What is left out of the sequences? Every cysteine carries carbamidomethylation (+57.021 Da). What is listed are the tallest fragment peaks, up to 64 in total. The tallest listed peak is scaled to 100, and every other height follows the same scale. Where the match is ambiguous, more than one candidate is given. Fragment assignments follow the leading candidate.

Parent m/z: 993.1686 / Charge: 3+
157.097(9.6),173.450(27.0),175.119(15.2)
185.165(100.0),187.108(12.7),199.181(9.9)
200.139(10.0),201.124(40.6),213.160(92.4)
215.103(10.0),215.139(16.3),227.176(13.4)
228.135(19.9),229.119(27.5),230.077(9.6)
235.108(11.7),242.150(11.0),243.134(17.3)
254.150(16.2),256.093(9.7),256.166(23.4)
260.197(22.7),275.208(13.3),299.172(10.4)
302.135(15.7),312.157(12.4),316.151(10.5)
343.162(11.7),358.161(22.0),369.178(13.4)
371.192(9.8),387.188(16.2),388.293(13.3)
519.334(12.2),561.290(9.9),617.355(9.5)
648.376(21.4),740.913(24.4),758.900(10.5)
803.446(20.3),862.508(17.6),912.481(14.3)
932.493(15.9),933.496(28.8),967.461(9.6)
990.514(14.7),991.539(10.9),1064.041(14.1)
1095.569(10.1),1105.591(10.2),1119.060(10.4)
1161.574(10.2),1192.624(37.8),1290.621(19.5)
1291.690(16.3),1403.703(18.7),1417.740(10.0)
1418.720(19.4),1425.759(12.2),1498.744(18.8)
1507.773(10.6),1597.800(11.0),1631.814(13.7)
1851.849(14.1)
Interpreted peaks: 185.165: a2 | 213.160: b2 | 275.208: y2 | 302.135: VSD internal | 316.151: SDL internal | 343.162: LND internal | 387.188: LDGT internal | 388.293: y3 | 519.334: y4 | 648.376: y5 | 862.508: y7 | 1105.591: y9 | 1192.624: y10 | 1291.690: y11 | 1403.703: y12-NH3 | 1507.773: y13
Top candidate: LVVSDLDGTLLNDDSEVSNETIEMIKK (0.90)
Mods: none; Molecular formula: C126H213N31O49S; Precursor mass error: -0.3 ppm; Matched intensity: 36%; Cleavages seen: 10 of 26; From protein: Cof-like hydrolase (HMPREF0397_1290, D5RDK5); Order not fixed by the main ion series: L1-V2, V3-D14, S15-E16, N19-E20, T21-I22

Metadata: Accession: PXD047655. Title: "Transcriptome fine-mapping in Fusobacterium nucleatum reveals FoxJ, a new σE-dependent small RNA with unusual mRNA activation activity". Sample organism: Fusobacterium nucleatum subsp. nucleatum ATCC 23726. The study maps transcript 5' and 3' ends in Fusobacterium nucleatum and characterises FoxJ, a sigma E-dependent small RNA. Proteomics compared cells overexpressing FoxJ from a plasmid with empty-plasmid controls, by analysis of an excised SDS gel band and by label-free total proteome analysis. The sample: strain: ATCC 23726; material: cells; genome: NZ_CP028109.1. The protease here was trypsin. These are HCD spectra acquired on Orbitrap Fusion.